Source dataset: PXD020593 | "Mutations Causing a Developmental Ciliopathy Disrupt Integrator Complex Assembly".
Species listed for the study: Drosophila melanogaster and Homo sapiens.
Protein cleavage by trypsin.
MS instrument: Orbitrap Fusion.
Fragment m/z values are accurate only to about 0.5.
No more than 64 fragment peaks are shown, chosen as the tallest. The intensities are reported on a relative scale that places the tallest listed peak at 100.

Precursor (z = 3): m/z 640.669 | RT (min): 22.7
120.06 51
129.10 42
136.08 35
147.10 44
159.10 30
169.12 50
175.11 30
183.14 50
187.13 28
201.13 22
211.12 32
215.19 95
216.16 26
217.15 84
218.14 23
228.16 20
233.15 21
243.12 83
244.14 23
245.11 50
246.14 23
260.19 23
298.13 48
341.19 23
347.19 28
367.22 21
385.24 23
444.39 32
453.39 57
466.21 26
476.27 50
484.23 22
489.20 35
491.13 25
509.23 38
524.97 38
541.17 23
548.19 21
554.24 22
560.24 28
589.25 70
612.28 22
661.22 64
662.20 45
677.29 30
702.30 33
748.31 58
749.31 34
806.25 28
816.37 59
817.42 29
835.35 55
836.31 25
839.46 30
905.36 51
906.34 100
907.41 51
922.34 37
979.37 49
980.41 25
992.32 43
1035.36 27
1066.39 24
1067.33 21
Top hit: LEPISSVGASGSSSSNSLLK
ID confidence: near certain, 99%
PTMs: none | Cleavages seen: 10 of 19 | Protein match: Protein asunder (Asun, Q9VEX5) | Order not shown by the fragments: L1-E2, P3-A9, S15-S17
Fragment ions:
a2+	215.19
b2+	243.12
y6+	661.22
y7+	748.31
y8+	835.35
y10+	979.37
y1+	147.10
y1-H2O+	129.10
y9+	922.34
y7+ M+1	749.31
y18++	839.46
y3++	187.13
y12-H2O++	560.24
y10+ M+1	980.41
y8+ M+1	836.31
y11+	1066.39
y2+	260.19
y11+ M+1	1067.33